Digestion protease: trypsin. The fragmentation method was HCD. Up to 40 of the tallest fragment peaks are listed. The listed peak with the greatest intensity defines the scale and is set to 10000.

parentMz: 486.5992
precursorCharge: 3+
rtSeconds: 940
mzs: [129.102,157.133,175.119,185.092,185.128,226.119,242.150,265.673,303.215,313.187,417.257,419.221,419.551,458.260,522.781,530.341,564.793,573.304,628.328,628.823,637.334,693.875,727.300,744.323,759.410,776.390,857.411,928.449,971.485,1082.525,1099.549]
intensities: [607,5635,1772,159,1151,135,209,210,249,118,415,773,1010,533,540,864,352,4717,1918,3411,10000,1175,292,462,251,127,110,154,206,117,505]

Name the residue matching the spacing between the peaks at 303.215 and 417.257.
The spacing of 114.042 matches asparagine (N), whose residue mass is 114.043.

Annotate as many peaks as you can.
y1	175.119
y2	303.215
y3	417.257
y4	530.341
y4++	265.673
y6	759.410
y7++	458.260
y8++	522.781
y9++	573.304
y10++	637.334
y11++	693.875
b2	185.128
b3	313.187
b8	928.449
y9-NH3++	564.793
y10-H2O++	628.328
y10-NH3++	628.823
a2	157.133
internal-LQ	242.150

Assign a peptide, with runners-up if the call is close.
ALQTERNDLNKR, 99%